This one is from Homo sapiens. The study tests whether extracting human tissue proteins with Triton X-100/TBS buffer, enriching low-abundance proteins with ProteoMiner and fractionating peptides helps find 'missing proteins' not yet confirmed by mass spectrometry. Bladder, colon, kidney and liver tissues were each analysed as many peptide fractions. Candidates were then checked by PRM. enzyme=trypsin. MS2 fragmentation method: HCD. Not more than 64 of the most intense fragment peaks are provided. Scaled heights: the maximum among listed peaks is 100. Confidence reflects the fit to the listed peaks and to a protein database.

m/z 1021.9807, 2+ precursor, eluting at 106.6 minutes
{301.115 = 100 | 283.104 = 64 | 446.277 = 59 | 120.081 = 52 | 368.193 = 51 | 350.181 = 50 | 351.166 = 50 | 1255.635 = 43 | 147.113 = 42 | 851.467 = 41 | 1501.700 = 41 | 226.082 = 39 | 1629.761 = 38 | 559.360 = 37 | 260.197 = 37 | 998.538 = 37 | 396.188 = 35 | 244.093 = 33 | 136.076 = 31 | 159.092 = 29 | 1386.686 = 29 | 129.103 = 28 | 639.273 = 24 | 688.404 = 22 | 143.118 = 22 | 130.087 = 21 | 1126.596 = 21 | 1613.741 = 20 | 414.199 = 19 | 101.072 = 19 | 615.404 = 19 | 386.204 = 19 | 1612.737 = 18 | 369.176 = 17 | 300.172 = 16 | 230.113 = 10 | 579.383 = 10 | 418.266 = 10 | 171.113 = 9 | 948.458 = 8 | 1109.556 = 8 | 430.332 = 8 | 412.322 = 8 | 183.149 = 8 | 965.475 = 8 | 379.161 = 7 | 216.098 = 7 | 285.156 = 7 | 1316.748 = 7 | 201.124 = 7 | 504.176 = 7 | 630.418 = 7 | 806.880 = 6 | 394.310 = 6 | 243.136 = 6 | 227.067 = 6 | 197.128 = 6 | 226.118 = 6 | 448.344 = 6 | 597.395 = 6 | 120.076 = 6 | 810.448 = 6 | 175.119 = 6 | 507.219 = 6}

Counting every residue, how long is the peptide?
Number of residues: 16.

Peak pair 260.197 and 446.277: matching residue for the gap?
Gap: 186.080 | Match: tryptophan (W) | Residue mass: 186.079

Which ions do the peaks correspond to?
| m/z | ion |
|---|---|
| 147.113 | y1 +K |
| 260.197 | y2 +L |
| 446.277 | y3 +W |
| 559.360 | y4 +L |
| 688.404 | y5 +E |
| 851.467 | y6 +Y |
| 998.538 | y7 +F |
| 1126.596 | y8 +Q |
| 1255.635 | y9 +E |
| 1386.686 | y10 +M |
| 1501.700 | y11 +D |
| 1629.761 | y12 +Q |
| 244.093 | b2 +EN |
| 301.115 | b3 +G |
| 414.199 | b4 +I |
| 129.103 | y1-H2O |
| 130.087 | y1-NH3 |
| 1612.737 | y12-NH3 |
| 948.458 | y15-H2O^2+ |
| 226.082 | b2-H2O |
| 227.067 | b2-NH3 |
| 283.104 | b3-H2O |
| 396.188 | b4-H2O |
| 639.273 | b6-H2O |
| 216.098 | a2 |
| 386.204 | a4 |
| 143.118 | internal GI-CO |
| 171.113 | internal GI |
| 243.136 | internal EL |
| 285.156 | internal NGI |
| 300.172 | internal LW |
| 504.176 | internal QDME |
| 101.072 | immonium Q |
| 120.081 | immonium F |
| 136.076 | immonium Y |
| 159.092 | immonium W |
| 1613.741 | y12-NH3 iso1 |

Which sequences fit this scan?
ENGIQDMEQFYELWLK
Match confidence: 99%
Runners-up: nothing close

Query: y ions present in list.
y1, y2, y3, y4, y5, y6, y7, y8, y9, y10, y11 and y12.

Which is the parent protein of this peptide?
Zinc finger CCCH domain-containing protein 7A (ZC3H7A, Q8IWR0), residues 807 to 822.

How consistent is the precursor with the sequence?
Taking 1021.9800 as the calculated m/z, the error equals +0.6 ppm.